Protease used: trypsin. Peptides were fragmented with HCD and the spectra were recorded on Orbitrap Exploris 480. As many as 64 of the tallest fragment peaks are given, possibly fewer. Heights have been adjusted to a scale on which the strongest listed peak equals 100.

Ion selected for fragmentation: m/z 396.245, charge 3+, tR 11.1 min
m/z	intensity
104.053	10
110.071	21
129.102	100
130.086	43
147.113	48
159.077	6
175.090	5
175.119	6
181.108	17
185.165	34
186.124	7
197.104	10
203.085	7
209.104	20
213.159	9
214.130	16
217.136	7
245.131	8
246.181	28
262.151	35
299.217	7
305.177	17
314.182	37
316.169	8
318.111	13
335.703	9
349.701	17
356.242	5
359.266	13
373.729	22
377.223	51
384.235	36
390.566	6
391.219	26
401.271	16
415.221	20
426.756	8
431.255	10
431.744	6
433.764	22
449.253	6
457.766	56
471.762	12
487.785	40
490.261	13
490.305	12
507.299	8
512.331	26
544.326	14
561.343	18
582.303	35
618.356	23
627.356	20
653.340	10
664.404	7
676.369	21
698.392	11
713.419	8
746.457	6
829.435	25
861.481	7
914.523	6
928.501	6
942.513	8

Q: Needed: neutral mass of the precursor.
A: That works out to 1185.713 Da: (m/z − 1.00728) × 3.

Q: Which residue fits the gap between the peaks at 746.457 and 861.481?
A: The spacing comes out at 115.024. That corresponds to aspartate (D), residue mass 115.027.

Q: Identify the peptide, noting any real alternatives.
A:
#1 VILDKKIDSR 99%

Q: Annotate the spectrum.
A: 175.119 -> y1, 262.151 -> y2, 490.261 -> y4, 618.356 -> y5, 746.457 -> y6, 373.729 -> y6²⁺, 861.481 -> y7, 487.785 -> y8²⁺, 544.326 -> y9²⁺, 213.159 -> b2, 185.165 -> a2, 390.566 -> p-NH3³⁺
Probably mixed in: GRIGKDAMIVK, charge 3, m/z 396.57; its peaks: 147.113 -> y1, 214.130 -> b2, 246.181 -> y2, 359.266 -> y3, 384.235 -> b4, 490.305 -> y4, 512.331 -> b5, 561.343 -> y5, 627.356 -> b6, 676.369 -> y6, 698.392 -> b7, 829.435 -> b8, 942.513 -> b9